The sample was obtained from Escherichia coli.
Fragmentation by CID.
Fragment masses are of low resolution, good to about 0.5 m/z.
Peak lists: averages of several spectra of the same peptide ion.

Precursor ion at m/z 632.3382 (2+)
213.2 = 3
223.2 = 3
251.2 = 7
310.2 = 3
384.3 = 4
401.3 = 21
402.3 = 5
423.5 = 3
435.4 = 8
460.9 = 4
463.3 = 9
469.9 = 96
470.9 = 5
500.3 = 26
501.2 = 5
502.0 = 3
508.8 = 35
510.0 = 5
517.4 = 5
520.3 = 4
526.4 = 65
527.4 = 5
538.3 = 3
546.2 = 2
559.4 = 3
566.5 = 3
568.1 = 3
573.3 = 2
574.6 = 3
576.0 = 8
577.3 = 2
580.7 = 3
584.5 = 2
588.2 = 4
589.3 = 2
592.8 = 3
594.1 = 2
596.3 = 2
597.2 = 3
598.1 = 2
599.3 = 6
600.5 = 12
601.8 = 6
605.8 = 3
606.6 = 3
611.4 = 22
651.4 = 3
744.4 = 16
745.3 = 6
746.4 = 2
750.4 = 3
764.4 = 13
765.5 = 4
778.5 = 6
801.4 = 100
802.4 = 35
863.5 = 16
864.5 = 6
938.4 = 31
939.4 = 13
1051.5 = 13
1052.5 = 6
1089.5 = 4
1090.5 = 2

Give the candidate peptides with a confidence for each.
LVLHGDEVPER, 99%

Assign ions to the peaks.
213.2 -> b2, 384.3 -> y3-NH3, 401.3 -> y3, 402.3 -> y3 M+1, 435.4 -> a4, 463.3 -> b4, 469.9 -> y8^2, 500.3 -> y4, 501.2 -> y4 M+1, 520.3 -> b5, 526.4 -> y9^2, 611.4 -> y5-H2O, 744.4 -> y6, 745.3 -> y6 M+1, 764.4 -> b7, 765.5 -> b7 M+1, 801.4 -> y7, 802.4 -> y7 M+1, 863.5 -> b8, 864.5 -> b8 M+1, 938.4 -> y8, 939.4 -> y8 M+1, 1051.5 -> y9, 1052.5 -> y9 M+1, 1089.5 -> b10, 1090.5 -> b10 M+1

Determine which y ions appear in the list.
y3, y4, y6, y7, y8 and y9.

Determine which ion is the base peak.
What appears at m/z 801.4 is y7, namely the last 7 residues (GDEVPER), charge 1+.

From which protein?
Glutathione S-transferase YfcF (yfcF, P77544), residues 178 to 188.

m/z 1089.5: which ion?
m/z 1089.5, ion b10, the first 10 residues (LVLHGDEVPE), charge 1+.